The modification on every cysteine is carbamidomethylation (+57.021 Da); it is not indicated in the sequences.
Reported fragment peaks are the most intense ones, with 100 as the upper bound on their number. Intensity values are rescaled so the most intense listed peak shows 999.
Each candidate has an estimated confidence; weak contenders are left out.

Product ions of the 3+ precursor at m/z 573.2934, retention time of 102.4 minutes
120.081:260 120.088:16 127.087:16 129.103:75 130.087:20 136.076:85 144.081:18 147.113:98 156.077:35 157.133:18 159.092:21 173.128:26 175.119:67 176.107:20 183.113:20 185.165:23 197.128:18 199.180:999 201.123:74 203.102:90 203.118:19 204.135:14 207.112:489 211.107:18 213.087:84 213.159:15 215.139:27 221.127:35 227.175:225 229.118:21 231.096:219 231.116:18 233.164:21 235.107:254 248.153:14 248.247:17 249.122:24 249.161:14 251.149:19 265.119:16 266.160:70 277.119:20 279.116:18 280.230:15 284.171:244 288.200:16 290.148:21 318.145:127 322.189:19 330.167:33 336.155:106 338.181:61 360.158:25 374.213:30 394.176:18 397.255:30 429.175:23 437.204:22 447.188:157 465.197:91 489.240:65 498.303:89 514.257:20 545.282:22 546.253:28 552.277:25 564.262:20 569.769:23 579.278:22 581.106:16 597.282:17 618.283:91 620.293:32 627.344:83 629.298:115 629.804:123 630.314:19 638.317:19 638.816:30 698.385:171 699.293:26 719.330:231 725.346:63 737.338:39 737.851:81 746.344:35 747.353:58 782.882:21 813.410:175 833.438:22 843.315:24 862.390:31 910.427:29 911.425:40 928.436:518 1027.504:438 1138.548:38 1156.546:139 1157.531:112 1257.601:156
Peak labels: 147.113 is y1 +K, 284.171 is y2 +H, 397.255 is y3 +L, 498.303 is y4 +T, 627.344 is y5 +E, 698.385 is y6 +A, 813.410 is y7 +D, 928.436 is y8 +D, 1027.504 is y9 +V, 514.257 is y9(2+), 1156.546 is y10 +E, 1257.601 is y11 +T, 629.298 is y11(2+), 746.344 is y13(2+) +SF, 227.175 is b2 +LI, 129.103 is y1-H2O, 130.087 is y1-NH3, 266.160 is y2-H2O, 910.427 is y8-H2O, 1138.548 is y10-H2O, 569.769 is y10-H2O(2+), 620.293 is y11-H2O(2+), 737.338 is y13-H2O(2+), 199.180 is a2, 173.128 is internal IS-CO, 183.113 is internal IS-H2O, 197.128 is internal TL-H2O, 201.123 is internal IS, 203.102 is internal TE-CO, 207.112 is internal SF-CO, 211.107 is internal EV-H2O, 213.087 is internal TE-H2O, 215.139 is internal TL, 221.127 is internal FT-CO, 229.118 is internal EV, 231.096 is internal TE, 235.107 is internal SF, 249.122 is internal FT, 251.149 is internal LH, 318.145 is internal SFT-H2O, 330.167 is internal TEV, 336.155 is internal SFT, 465.197 is internal SFTE, 120.081 is immonium F, 629.804 is y11(2+)+i
Sequence: LISFTEVDDAETLHK
Match confidence: 0.99
Mods: none
Calculated monoisotopic mass: 1716.8570 Da
Matched intensity: 75%
Protein: Metal transporter CNNM4 (CNNM4, Q6P4Q7)
Position in protein: 90-104
Organism: Homo sapiens
Neutral mass: 1716.858 Da
Residues whose order the peaks leave open: S3-F4

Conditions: Taxon: Homo sapiens. Sample conditions: strain: LoVo. For these spectra the fragmentation method was HCD.